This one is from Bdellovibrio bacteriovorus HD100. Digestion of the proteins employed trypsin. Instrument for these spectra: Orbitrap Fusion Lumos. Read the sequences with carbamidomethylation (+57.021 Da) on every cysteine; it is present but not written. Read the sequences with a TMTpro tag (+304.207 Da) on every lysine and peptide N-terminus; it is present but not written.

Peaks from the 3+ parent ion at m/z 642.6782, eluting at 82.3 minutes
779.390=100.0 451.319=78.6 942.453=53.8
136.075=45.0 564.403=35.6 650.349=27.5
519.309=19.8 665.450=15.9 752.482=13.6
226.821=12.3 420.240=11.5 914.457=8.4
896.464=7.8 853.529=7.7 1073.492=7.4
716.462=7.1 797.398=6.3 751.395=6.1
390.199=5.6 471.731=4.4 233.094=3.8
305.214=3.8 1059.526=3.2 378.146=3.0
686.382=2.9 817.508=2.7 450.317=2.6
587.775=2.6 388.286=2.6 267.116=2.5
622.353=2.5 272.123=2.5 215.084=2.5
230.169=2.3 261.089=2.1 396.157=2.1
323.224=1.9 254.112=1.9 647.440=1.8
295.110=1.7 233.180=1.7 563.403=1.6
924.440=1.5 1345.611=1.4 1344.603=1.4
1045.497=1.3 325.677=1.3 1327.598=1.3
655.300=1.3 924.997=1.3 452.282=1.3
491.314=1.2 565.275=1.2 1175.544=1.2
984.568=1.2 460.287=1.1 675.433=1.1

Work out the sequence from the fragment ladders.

With m/z 642.6782 and charge 3+, the precursor has a neutral mass of 1925.013 Da.

y series, C-terminal end first, starting from the mass of water plus a proton (19.018):
y1 451.319: +432.301 = K(+304.21)
y2 564.403: +113.084 = L/I
y3 665.450: +101.047 = T
y4 752.482: +87.032 = S
y5 853.529: +101.047 = T
y6 984.568: +131.039 = M
MH+ minus the last y ion: 941.45 = an unassigned stretch

Here is the b series, read from the N-terminus and starting from a proton (1.007):
b1 420.240: +419.233 = D with the terminal +304.21
b2 519.309: +99.069 = V
b3 650.349: +131.040 = M
b4 779.390: +129.041 = E
b5 942.453: +163.063 = Y
b6 1073.492: +131.039 = M

The matched sequence, DVMEYMTSTIK, has a theoretical mass of 1925.014 Da. Telling L from I takes more than these masses.

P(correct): 99%
Ions assigned:
ion	m/z
Imm-Y	136.075
MT-H2O internal	215.084
MT internal	233.094
ME internal	261.089
YM-CO internal	267.116
YM internal	295.110
tag ion	305.214
YMT-H2O internal	378.146
YMT internal	396.157
b(1)	420.240
y(1)	451.319
a(2)	491.314
b(2)	519.309
y(2)	564.403
a(3)	622.353
y(3)-H2O	647.440
b(3)	650.349
y(3)	665.450
a(4)	751.395
y(4)	752.482
b(4)	779.390
y(5)	853.529
a(5)	914.457
b(5)-H2O	924.440
b(5)	942.453
y(6)	984.568
a(6)	1045.497
b(6)	1073.492
b(9)-H2O	1344.603
b(9)-H2O iso1	1345.611